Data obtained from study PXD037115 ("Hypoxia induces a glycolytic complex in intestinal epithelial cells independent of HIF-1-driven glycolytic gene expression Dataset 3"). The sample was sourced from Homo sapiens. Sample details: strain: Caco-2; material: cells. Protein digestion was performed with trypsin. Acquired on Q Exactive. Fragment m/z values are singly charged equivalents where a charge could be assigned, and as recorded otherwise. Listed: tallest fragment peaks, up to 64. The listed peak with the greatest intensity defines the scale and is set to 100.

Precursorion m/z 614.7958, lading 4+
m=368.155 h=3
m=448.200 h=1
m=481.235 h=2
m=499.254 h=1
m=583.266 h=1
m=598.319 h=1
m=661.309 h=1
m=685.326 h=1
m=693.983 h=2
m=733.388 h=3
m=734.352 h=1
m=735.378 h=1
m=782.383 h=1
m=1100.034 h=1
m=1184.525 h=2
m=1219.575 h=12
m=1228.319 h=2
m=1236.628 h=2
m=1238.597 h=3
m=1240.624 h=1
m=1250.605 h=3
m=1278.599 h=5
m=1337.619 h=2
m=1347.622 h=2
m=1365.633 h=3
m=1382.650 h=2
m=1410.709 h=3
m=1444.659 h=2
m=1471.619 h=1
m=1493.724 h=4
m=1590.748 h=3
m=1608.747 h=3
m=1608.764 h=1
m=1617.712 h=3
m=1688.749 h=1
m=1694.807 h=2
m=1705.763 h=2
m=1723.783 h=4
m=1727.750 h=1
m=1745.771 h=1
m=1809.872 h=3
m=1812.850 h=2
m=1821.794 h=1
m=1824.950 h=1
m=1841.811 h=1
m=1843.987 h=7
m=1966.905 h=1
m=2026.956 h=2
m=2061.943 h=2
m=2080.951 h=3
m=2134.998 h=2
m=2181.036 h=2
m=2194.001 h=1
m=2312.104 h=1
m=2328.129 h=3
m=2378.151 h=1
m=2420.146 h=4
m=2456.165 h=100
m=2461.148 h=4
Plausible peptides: no reliable match